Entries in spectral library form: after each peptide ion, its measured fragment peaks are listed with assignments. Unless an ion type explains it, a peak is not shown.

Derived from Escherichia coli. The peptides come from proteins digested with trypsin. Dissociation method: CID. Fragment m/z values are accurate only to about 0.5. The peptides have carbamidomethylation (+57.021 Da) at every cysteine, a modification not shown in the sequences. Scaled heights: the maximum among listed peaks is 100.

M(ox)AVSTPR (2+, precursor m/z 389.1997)
158.1 3 y1-NH3
175.1 41 y1
191.1 15 a2
219.1 31 b2
272.1 8 y2
290.1 10 a3
318.1 51 b3
373.1 42 y3
374.0 5 y3 isotope
380.3 34 precursor-H2O²⁺
405.1 3 b4
442.3 3 y4-H2O
460.3 100 y4
461.2 28 y4 isotope
559.3 46 y5
560.3 11 y5 isotope
630.3 4 y6
Match confidence: 99%

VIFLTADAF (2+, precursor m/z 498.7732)
166.1 29 y1
213.2 3 b2
237.1 8 y2
334.2 4 y3-H2O
352.1 44 y3
353.2 6 y3 isotope
360.2 12 b3
405.2 20 y4-H2O
406.2 5 y4-H2O isotope
423.2 53 y4
424.1 10 y4 isotope
445.3 4 a4
473.3 37 b4
474.2 9 b4 isotope
489.8 54 precursor-H2O²⁺
506.3 5 y5-H2O
524.2 37 y5
525.2 9 y5 isotope
556.3 9 b5-H2O
574.3 69 b5
575.3 20 b5 isotope
627.3 6 b6-H2O
628.4 3 b6-H2O isotope
637.2 11 y6
638.3 3 y6 isotope
645.4 51 b6
646.4 15 b6 isotope
760.4 17 b7
761.4 9 b7 isotope
784.4 10 y7
785.4 4 y7 isotope
813.5 17 b8-H2O
814.5 8 b8-H2O isotope
831.5 100 b8
832.4 39 b8 isotope
Match confidence: 99%